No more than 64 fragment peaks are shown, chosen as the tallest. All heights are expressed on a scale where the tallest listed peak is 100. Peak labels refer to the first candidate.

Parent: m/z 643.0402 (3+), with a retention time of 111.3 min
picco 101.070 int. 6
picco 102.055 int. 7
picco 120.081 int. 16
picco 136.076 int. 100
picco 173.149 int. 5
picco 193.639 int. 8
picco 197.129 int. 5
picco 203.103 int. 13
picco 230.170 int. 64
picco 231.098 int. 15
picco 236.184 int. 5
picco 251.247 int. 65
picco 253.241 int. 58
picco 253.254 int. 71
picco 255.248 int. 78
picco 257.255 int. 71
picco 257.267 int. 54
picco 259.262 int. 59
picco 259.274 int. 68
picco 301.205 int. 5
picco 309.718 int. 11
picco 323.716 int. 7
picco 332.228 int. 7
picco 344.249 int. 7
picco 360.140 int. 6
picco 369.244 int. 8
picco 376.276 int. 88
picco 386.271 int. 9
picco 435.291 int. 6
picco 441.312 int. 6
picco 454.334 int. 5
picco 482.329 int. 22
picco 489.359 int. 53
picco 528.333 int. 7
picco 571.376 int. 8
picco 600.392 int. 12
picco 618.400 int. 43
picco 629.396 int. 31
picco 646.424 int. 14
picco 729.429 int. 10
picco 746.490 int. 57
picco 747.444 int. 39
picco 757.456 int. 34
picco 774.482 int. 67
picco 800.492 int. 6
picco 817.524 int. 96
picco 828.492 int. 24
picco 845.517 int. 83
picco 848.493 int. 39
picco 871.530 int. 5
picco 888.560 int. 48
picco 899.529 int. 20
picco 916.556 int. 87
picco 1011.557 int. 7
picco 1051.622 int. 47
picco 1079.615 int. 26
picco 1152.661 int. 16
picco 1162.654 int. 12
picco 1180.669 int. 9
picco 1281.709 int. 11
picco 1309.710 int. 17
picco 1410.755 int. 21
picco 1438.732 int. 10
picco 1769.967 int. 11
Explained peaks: y1 +K[TMT6plex] at 376.276, y2 +I at 489.359, y3 +E at 618.400, y4 +E at 747.444, y5 +T at 848.493, y6 +Y at 1011.557, b1 +[TMT6plex]-R at 386.271, b1++ at 193.639, b3 +LF at 646.424, b3++ at 323.716, b4 +Q at 774.482, b5 +A at 845.517, b6 +A at 916.556, b7 +Y at 1079.615, b8 +T at 1180.669, b9 +E at 1309.710, y3-H2O at 600.392, y4-H2O at 729.429, y10-H2O at 1410.755, b2-NH3 at 482.329, b3-NH3 at 629.396, b4-NH3 at 757.456, b5-NH3 at 828.492, b6-NH3 at 899.529, b8-H2O at 1162.654, a4 at 746.490, a5 at 817.524, a6 at 888.560, a7 at 1051.622, a9 at 1281.709, int TE-CO at 203.103, int TE at 231.098, int TEE at 360.140, Q immonium at 101.070, E immonium at 102.055, F immonium at 120.081, Y immonium at 136.076, tag ion at 230.170
Putative peptide: [TMT6plex]-RLFQAAYTEEIK[TMT6plex], probability 0.99
Backbone bonds with an ion: 10 of 11
Stretches of unproven order: L2-F3

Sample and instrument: Taxonomy: Mytilus galloprovincialis. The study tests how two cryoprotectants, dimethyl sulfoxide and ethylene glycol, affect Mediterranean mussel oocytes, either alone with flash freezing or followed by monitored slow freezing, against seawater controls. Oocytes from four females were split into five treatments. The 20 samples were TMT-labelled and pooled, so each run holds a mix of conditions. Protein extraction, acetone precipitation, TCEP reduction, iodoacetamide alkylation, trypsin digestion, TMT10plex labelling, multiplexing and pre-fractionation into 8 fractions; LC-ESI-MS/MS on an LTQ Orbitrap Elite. Conditions of this sample: material: oocytes; multiplexed conditions: seawater control, DMSO 1.5 M, ethylene glycol 1.5 M, each cryoprotectant with flash freezing or monitored slow freezing; fraction: 5. Digest: trypsin. MS instrument: LTQ Orbitrap Elite.